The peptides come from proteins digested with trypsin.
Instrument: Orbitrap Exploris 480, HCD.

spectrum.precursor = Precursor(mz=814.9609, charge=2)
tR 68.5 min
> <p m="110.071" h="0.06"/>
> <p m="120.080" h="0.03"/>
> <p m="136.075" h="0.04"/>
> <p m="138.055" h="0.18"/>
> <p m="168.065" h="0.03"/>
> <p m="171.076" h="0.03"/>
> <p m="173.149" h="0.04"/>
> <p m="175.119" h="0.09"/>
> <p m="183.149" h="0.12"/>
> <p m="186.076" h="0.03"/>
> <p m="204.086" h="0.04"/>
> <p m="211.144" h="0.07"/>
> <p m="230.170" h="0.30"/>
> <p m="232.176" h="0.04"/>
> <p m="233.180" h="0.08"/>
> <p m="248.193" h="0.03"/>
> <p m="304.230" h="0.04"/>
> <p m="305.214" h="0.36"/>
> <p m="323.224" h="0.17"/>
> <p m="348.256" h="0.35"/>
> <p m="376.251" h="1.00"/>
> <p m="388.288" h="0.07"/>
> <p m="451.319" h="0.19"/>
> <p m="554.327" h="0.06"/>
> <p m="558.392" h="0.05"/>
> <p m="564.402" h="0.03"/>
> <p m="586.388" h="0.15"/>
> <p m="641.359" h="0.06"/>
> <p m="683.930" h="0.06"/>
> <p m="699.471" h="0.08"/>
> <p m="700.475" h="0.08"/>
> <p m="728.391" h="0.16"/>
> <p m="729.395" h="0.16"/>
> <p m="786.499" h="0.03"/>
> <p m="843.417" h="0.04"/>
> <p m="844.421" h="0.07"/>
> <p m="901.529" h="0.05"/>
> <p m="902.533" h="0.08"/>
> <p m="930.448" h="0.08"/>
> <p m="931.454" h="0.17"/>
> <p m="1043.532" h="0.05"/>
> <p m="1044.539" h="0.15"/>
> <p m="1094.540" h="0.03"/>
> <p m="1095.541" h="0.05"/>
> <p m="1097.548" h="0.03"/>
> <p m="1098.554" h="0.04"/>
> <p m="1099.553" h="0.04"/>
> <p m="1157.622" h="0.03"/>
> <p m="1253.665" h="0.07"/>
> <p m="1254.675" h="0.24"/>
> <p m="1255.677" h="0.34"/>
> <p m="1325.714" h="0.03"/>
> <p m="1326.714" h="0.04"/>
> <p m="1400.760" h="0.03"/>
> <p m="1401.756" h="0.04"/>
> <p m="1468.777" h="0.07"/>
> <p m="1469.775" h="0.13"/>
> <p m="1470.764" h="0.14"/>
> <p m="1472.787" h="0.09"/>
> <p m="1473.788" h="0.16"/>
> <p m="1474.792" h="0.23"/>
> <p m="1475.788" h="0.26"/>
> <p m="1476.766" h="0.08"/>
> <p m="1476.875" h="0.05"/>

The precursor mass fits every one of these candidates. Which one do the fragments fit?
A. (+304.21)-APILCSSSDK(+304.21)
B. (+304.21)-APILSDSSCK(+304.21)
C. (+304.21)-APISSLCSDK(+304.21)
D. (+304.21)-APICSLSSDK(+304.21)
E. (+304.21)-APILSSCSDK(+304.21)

Option B, (+304.21)-APILSDSSCK(+304.21).

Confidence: 99%
Explained peaks: 451.319: y1, 554.327: y2, 641.359: y3, 728.391: y4, 843.417: y5, 930.448: y6, 1043.532: y7, 1253.665: y9, 376.251: b1, 586.388: b3, 699.471: b4, 786.499: b5, 901.529: b6, 348.256: a1, 558.392: a3, 305.214: cleaved tag